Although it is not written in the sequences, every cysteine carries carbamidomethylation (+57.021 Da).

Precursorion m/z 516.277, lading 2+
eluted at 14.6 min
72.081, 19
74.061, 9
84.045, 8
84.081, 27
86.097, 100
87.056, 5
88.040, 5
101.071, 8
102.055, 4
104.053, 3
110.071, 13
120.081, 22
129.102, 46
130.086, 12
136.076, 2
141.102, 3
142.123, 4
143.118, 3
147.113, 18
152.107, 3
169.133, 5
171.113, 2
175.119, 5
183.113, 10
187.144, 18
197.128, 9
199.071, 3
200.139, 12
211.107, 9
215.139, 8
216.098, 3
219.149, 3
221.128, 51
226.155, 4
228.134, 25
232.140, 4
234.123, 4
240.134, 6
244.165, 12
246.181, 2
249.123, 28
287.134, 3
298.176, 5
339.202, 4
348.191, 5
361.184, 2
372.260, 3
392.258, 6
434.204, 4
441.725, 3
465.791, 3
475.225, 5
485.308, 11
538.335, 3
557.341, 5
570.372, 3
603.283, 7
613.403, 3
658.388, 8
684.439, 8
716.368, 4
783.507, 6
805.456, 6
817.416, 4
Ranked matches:
* LTTLQNEGR [99%]
Modifications: none | Molecular formula: C42H74N14O16 | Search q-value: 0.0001 | Measured neutral mass: 1030.539 Da
Marked peaks:
86.097	imm(L/I)
187.144	a2+
74.061	imm(T)
197.128	b2-H2O+
101.071	imm(Q)
215.139	b2+
84.045	imm(E-H2O)
603.283	y5+
298.176	b3-H2O+
475.225	y4+
175.119	y1+
87.056	imm(N)
817.416	y7+
102.055	imm(E)
716.368	y6+
232.140	y2+
361.184	y3+
Further peaks fit a co-eluting peptide: TFVAKPAAVK, charge 2, m/z 516.32; its peaks: y1+ 147.113, y2+ 246.181, b2+ 249.123, b3+ 348.191, y5+ 485.308, y6+ 613.403, y7+ 684.439, y8+ 783.507

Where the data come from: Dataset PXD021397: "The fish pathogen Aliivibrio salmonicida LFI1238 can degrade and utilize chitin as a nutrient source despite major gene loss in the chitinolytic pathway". The sample comes from Aliivibrio salmonicida LFI1238. The protein sample was treated with trypsin for digestion. MS/MS on Q Exactive, fragmentation by HCD.